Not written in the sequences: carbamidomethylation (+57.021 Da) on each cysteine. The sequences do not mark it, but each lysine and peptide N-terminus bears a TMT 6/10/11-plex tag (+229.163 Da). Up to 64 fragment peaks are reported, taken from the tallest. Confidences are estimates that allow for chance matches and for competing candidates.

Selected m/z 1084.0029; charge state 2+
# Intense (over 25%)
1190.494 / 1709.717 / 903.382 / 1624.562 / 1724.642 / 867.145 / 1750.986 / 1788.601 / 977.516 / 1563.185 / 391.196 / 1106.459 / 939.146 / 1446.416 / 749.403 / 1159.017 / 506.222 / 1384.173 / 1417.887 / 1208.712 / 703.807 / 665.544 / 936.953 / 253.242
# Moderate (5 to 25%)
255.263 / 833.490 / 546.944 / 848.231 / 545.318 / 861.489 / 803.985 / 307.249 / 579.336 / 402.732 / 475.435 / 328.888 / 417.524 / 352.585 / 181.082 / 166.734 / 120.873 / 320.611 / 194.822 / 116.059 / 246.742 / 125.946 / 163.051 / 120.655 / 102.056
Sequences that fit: {"DISGEGGDDDDNYVLTPR": "possible"}
Measured neutral mass: 2165.991 Da
Ions assigned: 102.056 immonium E; 545.318 b(3); 903.382 y(17)-NH3 2+; 977.516 y(8); 1190.494 b(10); 1709.717 y(16)

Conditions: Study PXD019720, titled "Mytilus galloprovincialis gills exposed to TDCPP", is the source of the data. The sample was prepared from Mytilus galloprovincialis. Experimental condition: run type: fraction series; material: gills; mixed conditions: control, solvent control (acetone) and TDCPP 10 µg/L at 7 and 28 days; extract: high pH reversed-phase peptide fraction; fraction: fraction 2. The proteins were cleaved with trypsin. The instrument in this experiment was LTQ Orbitrap Elite.